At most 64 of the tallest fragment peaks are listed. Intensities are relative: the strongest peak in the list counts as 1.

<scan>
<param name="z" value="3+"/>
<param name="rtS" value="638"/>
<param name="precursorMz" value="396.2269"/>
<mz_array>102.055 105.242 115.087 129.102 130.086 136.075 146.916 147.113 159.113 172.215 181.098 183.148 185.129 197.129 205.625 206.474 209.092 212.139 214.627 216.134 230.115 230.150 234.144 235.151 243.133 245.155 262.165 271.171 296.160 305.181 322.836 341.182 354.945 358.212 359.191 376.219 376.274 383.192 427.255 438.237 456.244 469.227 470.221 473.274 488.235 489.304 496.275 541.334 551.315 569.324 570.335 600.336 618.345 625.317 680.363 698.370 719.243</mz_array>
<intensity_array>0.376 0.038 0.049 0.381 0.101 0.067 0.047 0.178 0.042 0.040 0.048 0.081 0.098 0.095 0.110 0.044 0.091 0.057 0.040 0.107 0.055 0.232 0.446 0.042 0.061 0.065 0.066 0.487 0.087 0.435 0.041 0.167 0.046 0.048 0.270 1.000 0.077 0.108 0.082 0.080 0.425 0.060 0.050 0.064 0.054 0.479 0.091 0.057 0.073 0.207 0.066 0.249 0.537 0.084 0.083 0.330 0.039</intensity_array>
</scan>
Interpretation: TKEPIEIAASK
Posterior probability: 99%
Modified residues: none
Elemental formula: C52H91N13O18
Calculated mass: 1185.6605 Da
Mass error: -1.4 ppm
Matched intensity: 75%
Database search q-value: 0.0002
Protein match: HU family DNA-binding protein (CPZ25_009200, A0A4P9C9X5)
Protein positions: 65-75
Protein's organism: Eubacterium maltosivorans
Ion assignments: E immonium 102.055 | y1-18 129.102 | y1-17 130.086 | y1 147.113 | internal-IA 185.129 | b2-18 212.139 | y2-18 216.134 | internal-AAS 230.115 | b2 230.150 | y2 234.144 | internal-IE 243.133 | y5^2 245.155 | y3 305.181 | b3-18 341.182 | y4-18 358.212 | b3 359.191 | y4 376.219 | internal-IEIA 427.255 | b4-18 438.237 | b4 456.244 | internal-EPIE 469.227 | y5 489.304 | a5 541.334 | b5-18 551.315 | b5 569.324 | y6-18 600.336 | y6 618.345 | b6-18 680.363 | b6 698.370

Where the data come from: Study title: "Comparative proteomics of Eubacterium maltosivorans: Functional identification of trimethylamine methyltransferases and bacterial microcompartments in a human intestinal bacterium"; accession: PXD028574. Sample from Eubacterium maltosivorans. Eubacterium maltosivorans, a human gut bacterium, was grown on different quaternary amines (carnitine, choline, betaine) and a further condition to identify proteins such as trimethylamine methyltransferases and bacterial microcompartment proteins involved in their degradation. Each condition was done in two biological replicates and analysed by shotgun proteomics. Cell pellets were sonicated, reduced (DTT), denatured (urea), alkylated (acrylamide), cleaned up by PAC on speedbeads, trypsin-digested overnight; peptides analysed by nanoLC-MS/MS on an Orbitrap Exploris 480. Protease: trypsin. Peptides were fragmented with HCD and the spectra were recorded on Orbitrap Exploris 480.